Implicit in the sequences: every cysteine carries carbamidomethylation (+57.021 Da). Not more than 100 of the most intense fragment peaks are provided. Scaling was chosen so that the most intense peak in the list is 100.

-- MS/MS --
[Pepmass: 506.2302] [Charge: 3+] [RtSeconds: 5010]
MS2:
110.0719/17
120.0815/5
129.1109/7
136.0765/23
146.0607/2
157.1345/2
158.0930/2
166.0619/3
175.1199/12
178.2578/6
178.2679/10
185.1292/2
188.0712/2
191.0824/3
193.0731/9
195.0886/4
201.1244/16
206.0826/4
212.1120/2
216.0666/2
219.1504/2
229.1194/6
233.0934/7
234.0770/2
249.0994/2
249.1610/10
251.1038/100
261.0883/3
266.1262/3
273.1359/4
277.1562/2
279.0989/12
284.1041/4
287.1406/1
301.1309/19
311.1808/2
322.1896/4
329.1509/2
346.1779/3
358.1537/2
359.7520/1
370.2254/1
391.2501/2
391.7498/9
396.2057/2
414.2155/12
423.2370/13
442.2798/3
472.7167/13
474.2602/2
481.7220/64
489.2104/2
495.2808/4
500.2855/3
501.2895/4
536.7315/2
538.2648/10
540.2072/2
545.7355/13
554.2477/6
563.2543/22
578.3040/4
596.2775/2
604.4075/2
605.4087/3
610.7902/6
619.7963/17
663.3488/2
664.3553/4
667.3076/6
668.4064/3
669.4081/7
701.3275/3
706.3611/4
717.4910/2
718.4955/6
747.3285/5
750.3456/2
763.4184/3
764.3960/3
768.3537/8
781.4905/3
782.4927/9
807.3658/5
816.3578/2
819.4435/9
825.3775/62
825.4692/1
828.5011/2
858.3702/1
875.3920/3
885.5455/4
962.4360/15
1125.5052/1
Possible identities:
1) DYIYHGTEDTFR - 99%
Modified residues: none
Chemical formula: C68H93N17O23
Precursor error: +3.8 ppm
Share of listed intensity explained: 67%
Order taken from the database: none
Ion assignments:
110.07 imm. H
120.08 imm. F
136.08 imm. Y
158.09 y1-NH3
175.12 y1
195.09 HG internal
249.16 YI-CO internal
251.10 a2
261.09 b2-H2O
273.14 YH-CO internal
277.16 YI internal
279.10 b2
301.13 YH internal
322.19 y2
358.15 YHG internal
414.22 IYH internal
423.24 y3
472.72 y8-H2O++
481.72 y8++
538.26 y4
554.25 y9-H2O++
563.25 y9++
610.79 y10-H2O++
619.80 y10++
667.31 y5
701.33 y11++
750.35 y6-H2O
768.35 y6
807.37 y7-H2O
825.38 y7
962.44 y8
1125.51 y9

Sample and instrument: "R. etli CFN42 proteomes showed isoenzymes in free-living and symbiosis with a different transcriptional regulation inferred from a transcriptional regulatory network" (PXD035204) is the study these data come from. Species of origin: Rhizobium etli CFN 42. Sample details: strain: CFN42; material: bacteroids from root nodules; setting: symbiosis with Phaseolus vulgaris; time: 18 days post-inoculation. The enzyme used for digestion was trypsin. Mass spectrometer: LTQ. Fragmentation method: HCD.